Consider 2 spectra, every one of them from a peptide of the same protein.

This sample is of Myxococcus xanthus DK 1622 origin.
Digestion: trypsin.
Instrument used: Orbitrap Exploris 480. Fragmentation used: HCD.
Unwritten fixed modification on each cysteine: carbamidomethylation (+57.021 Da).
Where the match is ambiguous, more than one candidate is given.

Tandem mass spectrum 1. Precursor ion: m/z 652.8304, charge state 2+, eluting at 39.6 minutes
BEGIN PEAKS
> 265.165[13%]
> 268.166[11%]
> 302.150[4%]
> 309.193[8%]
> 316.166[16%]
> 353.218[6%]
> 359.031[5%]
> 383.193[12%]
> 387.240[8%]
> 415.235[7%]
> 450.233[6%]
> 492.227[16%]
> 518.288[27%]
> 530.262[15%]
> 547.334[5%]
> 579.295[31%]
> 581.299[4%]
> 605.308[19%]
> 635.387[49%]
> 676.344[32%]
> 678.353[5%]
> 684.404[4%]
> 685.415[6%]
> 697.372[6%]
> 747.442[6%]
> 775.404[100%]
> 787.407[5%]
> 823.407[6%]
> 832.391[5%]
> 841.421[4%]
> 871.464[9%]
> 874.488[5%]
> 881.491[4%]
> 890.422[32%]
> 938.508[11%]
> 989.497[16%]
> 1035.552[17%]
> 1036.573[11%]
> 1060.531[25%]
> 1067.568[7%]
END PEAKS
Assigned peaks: 450.233: y4; 775.404: y7 +PLD; 890.422: y8 +D; 989.497: y9 +V; 1060.531: y10 +A; 579.295: y11++ +P; 316.166: b3 +FPA; 415.235: b4 +V; 530.262: b5 +D; 387.240: a4; 268.166: internal PAV; 383.193: internal PAVD
Match: FPAVDPLDSTSR
Reliability: confident

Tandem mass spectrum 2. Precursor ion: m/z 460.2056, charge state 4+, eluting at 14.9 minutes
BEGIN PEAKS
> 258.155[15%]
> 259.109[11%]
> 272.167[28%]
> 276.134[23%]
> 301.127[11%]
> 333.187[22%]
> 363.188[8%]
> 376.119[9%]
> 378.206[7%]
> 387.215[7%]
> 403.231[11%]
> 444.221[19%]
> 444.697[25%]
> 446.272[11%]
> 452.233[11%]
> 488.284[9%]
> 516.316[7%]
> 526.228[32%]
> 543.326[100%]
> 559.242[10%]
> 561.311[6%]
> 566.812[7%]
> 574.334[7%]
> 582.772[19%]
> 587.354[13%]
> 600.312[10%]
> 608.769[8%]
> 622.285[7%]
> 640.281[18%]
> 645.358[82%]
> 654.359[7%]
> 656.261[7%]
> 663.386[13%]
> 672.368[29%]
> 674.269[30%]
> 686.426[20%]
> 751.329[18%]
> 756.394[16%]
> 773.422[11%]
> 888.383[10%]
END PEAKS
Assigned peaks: 363.188: y3 +DTK; 622.285: y5 +MQ; 751.329: y6 +E; 888.383: y7 +H; 444.697: y7++; 526.228: y8++ +Y; 582.772: y9++ +L; 640.281: y10++ +D; 258.155: b2 +TR; 444.221: b4 +EG; 559.242: b5 +N(deam); 674.269: b6 +D; 608.769: b10++; 656.261: b6-H2O
Match: TREGN(deam)DLYHEMQDTK
Reliability: confident

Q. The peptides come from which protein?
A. ATP synthase subunit beta (atpD, Q1CX36).

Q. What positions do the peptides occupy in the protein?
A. TREGNDLYHEMQDTK (194-208), FPAVDPLDSTSR (350-361).

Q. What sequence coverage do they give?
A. A total of 27 of 481 residues (6%).